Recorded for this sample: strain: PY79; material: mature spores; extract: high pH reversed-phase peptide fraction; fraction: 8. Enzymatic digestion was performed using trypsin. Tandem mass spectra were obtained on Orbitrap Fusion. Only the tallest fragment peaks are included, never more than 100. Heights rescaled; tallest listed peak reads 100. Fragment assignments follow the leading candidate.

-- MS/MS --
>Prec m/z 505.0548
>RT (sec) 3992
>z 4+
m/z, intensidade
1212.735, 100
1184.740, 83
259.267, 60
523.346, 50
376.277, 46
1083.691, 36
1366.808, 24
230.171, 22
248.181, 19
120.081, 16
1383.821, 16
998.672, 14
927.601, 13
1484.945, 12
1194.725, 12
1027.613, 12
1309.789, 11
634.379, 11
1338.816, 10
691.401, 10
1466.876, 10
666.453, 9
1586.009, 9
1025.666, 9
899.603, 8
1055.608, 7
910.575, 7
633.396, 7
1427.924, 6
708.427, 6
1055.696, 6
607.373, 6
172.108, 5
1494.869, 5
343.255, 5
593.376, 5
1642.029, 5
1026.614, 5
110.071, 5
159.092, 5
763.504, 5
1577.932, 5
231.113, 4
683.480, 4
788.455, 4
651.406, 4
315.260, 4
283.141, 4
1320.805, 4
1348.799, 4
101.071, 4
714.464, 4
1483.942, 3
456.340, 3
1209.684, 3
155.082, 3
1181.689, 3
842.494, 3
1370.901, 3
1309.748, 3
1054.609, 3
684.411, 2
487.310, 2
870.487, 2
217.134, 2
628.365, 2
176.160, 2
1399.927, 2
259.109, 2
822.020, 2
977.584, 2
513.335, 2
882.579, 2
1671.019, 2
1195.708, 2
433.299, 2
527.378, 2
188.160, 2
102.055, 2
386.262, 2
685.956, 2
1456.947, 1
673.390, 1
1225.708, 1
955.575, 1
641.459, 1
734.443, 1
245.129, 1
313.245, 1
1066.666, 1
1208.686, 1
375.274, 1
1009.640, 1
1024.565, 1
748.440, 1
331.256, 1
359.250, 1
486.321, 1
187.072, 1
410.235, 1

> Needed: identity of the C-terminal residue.
Lysine, written K.

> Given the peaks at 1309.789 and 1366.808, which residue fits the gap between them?
The separation is 57.019, consistent with glycine (G) at residue mass 57.021.

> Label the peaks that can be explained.
imm. Q = 101.07, imm. E = 102.06, imm. F = 120.08, int(PG) = 155.08, int(GE) = 187.07, int(PF-CO) = 217.13, whole tag = 230.17, int(PF) = 245.13, int(PGQ) = 283.14, a1 = 315.26, b1 = 343.26, y1-NH3 = 359.25, y1 = 376.28, b2 = 456.34, y2 = 523.35, b3 = 527.38, y3-H2O = 633.40, y3-NH3 = 634.38, y3 = 651.41, b4-NH3 = 666.45, b4 = 683.48, y4-NH3 = 691.40, y4 = 708.43, b5-NH3 = 763.50, y5-NH3 = 788.46, a6 = 899.60, b6-NH3 = 910.58, b6 = 927.60, b7-NH3 = 1009.64, a8 = 1055.70, b8-NH3 = 1066.67, b8 = 1083.69, a9 = 1184.74, b9-H2O = 1194.73, b9-NH3 = 1195.71, b9 = 1212.74, b10 = 1309.79, a11 = 1338.82, b11-H2O = 1348.80, b11 = 1366.81, a12 = 1466.88, b12 = 1494.87

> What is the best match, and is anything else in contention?
[+229.1629]-IIARPFVGEPGQFK[+229.1629] (confidence 0.99)